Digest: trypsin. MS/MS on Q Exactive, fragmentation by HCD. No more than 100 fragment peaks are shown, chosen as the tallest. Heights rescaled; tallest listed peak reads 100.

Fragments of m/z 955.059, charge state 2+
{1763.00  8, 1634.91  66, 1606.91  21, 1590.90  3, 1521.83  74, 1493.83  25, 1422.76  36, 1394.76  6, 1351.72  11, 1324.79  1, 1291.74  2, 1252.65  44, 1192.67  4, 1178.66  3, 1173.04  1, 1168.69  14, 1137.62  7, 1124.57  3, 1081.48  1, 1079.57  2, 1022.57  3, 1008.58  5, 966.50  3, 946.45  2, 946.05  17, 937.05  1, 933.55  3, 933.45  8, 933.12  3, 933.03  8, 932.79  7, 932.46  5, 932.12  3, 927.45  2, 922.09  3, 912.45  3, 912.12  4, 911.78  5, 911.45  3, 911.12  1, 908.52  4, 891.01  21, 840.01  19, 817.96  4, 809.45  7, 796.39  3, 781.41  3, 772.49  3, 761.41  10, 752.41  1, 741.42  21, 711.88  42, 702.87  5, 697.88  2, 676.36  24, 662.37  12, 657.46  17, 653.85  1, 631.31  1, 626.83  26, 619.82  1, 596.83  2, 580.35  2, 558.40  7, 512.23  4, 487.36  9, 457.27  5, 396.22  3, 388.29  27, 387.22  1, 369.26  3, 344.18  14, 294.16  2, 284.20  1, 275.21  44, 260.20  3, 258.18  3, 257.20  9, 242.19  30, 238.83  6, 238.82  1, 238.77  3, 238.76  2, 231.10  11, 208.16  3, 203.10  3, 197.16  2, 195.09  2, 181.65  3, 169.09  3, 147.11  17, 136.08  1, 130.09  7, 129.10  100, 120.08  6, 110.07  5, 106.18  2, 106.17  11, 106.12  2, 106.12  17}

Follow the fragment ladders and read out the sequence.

From precursor m/z 955.059 and charge 2+, the neutral mass comes to 1908.103 Da.

y-ion ladder, read starting at the C-terminus, from H2O plus a proton (19.018):
y1 147.11: +128.09 = K
y2 275.21: +128.10 = K
y3 388.29: +113.08 = L/I
y4 487.36: +99.07 = V
y5 558.40: +71.04 = A
y6 657.46: +99.06 = V
y7 772.49: +115.03 = D
y? 1168.69: +396.20 = a gap, left open
y? 1324.79: +156.10 = R
Taking the last y ion from MH+ leaves 584.32 = a gap, left open

Stepping through the b ions from the N-terminus, beginning from a proton (1.007):
b2 231.10: +230.09 = possibly E + T, or M + V
b3 344.18: +113.08 = L/I
b4 457.27: +113.09 = L/I
b6 741.42: +284.15 = possibly Q + R
b? 1008.58: +267.16 = a gap, left open
b? 1137.62: +129.04 = E
b? 1252.65: +115.03 = D
b? 1351.72: +99.07 = V
b? 1422.76: +71.04 = A
b? 1521.83: +99.07 = V
b? 1634.91: +113.08 = L/I
b? 1763.00: +128.09 = K
Subtract the last b ion from the whole peptide (MH+, less water): 128.10 = K

The complement of y 1324.79 lies 128.06 from b 457.27: Q

That gives [gap 230.09]LLQR[gap 267.16]EDVAVLKK; these steps do not settle the rest. Read L as L or I.

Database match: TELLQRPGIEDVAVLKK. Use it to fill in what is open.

230.09: TE, 230.090 by calculation
267.16: PGI, 267.158 by calculation
Total: 1908.104 Da calculated, 1908.103 Da from the precursor.

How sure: 99%
Identified fragments: y1-H2O = 129.10 | b14 = 1521.83 | b15 = 1634.91 | b11 = 1252.65 | y2 = 275.21 | b13^2 = 711.88 | b13 = 1422.76 | int. LK = 242.19 | y3 = 388.29 | b11^2 = 626.83 | a14 = 1493.83 | b12^2 = 676.36 | b6 = 741.42 | a15 = 1606.91 | y15^2 = 840.01 | y1 = 147.11 | y6 = 657.46 | parent-H2O^2 = 946.05 | y11 = 1168.69 | b3 = 344.18 | b2 = 231.10 | b12 = 1351.72 | b14^2 = 761.41 | y2-H2O = 257.20 | y4 = 487.36 | b16 = 1763.00 | y5 = 558.40 | b15-NH3^2 = 809.45 | y1-NH3 = 130.09 | b10 = 1137.62 | a13 = 1394.76 | b13-H2O^2 = 702.87 | b9 = 1008.58 | b4 = 457.27 | b15^2 = 817.96 | int. PGIED = 512.23 | y2-NH3 = 258.18 | y7 = 772.49 | a2 = 203.10 | y12 = 1324.79 | int. AVL = 284.20 | b14-H2O^2 = 752.41